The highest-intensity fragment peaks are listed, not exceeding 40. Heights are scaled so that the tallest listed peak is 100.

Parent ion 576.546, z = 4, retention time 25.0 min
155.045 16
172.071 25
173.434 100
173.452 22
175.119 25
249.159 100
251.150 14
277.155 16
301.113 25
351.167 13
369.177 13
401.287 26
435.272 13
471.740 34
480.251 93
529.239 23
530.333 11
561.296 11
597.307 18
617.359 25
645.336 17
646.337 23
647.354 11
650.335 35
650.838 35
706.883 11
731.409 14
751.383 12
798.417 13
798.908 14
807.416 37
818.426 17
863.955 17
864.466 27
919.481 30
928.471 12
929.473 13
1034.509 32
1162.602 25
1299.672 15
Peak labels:
- 175.119: y1 +R
- 401.287: y3 +LI
- 530.333: y4 +E
- 617.359: y5 +S
- 731.409: y6 +N
- 818.426: y7 +S
- 919.481: y8 +T
- 1034.509: y9 +D
- 1162.602: y10 +K
- 1299.672: y11 +H
- 650.335: y11++
- 706.883: y12++ +I
- 807.416: y14++ +NS
- 863.955: y15++ +I
- 928.471: y16++ +E
- 277.155: b2 +YL
- 798.417: y14-H2O++
- 798.908: y14-NH3++
- 249.159: a2
- 172.071: GN internal
- 251.150: IH internal
- 301.113: GNE internal
- 650.838: y11++ isotope
Peptide call: YLGNEINSIHKDTSNSELIR, almost certain, 99%
Calculated mass: 2302.1553 Da
Bond coverage: 15 of 19
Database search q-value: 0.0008
Protein's organism: Clostridioides difficile

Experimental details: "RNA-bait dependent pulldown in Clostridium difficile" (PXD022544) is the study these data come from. Source organism: Clostridioides difficile 630. Conditions of this sample: strain: 630; material: cell lysate; extract: RNA-bait pull-down eluate (streptavidin beads). The sample was digested using trypsin. The instrument in this experiment was Orbitrap Fusion; ions were fragmented by HCD.